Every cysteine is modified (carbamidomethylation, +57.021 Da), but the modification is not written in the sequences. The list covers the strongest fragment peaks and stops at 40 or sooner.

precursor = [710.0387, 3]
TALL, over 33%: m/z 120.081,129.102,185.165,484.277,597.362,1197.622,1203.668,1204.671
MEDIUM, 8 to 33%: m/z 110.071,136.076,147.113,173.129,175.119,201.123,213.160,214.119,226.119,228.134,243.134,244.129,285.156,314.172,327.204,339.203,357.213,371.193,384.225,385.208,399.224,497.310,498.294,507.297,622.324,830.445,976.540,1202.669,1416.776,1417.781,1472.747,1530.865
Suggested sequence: unassigned
Observed mass: 2127.094 Da

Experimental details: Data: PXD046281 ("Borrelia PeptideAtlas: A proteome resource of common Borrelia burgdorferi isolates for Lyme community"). Organism(s): Borreliella burgdorferi. Experimental condition: run type: fraction series; strain: B31-5A4; extract: total proteome, high pH reversed-phase fractionation; fraction: fraction 9.